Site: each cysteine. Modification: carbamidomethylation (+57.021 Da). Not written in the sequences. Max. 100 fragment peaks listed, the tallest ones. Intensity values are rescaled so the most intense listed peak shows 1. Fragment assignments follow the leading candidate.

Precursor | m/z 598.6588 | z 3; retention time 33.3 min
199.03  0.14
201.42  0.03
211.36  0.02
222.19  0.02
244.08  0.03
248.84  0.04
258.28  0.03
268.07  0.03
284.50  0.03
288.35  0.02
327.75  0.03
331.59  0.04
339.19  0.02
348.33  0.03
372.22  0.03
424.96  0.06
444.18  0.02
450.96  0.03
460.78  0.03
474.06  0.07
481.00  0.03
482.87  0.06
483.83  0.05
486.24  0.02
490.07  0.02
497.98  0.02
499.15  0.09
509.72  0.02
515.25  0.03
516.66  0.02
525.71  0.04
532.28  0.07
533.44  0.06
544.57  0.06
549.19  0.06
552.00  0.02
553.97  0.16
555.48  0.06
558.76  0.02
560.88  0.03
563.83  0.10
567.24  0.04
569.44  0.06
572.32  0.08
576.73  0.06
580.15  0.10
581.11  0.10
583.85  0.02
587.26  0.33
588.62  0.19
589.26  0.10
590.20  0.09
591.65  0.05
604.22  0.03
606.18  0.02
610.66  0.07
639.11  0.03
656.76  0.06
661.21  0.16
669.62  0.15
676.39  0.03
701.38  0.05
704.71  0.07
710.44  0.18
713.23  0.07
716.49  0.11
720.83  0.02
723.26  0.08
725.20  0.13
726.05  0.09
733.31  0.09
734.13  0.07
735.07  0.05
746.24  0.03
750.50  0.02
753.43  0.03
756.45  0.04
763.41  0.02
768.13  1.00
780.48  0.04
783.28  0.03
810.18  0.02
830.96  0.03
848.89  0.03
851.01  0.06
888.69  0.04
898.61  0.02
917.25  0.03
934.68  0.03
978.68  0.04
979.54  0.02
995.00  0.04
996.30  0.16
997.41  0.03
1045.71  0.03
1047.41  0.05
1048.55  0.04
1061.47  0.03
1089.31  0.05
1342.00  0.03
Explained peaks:
mz,ion
553.97,y10++
587.26,b5
661.21,y12++
710.44,y13++
733.31,y7-NH3
750.50,y7
768.13,y14++
Candidates, best first:
1. MKDVLTDIQTGAFAKR	secure
Molecular formula: C78H132N22O24S | Calculated mass: 1792.9506 Da | Precursor mass error: +2.2 ppm | Intensity explained: 30% | Species: Trichococcus patagoniensis | Residues the ladder does not order: M1-K2, D7-Q9, T10-R16

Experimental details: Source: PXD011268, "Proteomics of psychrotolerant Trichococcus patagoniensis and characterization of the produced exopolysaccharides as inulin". The sample originates from Trichococcus patagoniensis. Sample details: strain: DSM 18806T; material: cells; treatment: growth at 30 °C; extract: French press lysate, in-gel tryptic digest; fraction: gel slice c. The peptides come from proteins digested with trypsin. Spectra were recorded on LTQ Orbitrap using CID fragmentation. Fragments were measured at unit resolution, so match them within 0.5 m/z.